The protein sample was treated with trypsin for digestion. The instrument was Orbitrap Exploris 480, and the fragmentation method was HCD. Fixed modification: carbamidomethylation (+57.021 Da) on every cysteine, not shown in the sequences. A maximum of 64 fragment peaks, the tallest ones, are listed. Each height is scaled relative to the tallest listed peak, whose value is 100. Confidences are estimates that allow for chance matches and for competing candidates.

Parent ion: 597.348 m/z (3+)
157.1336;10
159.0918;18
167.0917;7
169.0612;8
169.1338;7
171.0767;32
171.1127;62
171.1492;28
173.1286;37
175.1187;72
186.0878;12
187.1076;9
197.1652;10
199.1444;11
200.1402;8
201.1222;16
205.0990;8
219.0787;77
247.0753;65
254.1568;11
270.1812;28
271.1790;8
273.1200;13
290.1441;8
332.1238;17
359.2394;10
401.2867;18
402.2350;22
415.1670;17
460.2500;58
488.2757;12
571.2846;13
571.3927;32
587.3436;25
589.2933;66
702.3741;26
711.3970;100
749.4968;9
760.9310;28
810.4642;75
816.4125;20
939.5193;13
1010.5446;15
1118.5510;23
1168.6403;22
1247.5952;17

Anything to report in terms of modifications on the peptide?
No, none.

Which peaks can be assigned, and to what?
175.1187 is y1 +R, 359.2394 is y3 +AL, 702.3741 is y6 +DVE, 1168.6403 is y11, 711.3970 is y13²⁺ +PR, 760.9310 is y14²⁺ +V, 810.4642 is y15²⁺ +V, 171.1127 is b2 +AV, 270.1812 is b3 +V, 271.1790 is y2-NH3

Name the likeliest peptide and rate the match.
AVVVPRPGAQLDVEALR - 99%

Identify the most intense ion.
For m/z 711.3970, the assignment is y13²⁺: the last 13 residues (PRPGAQLDVEALR), charge 2+.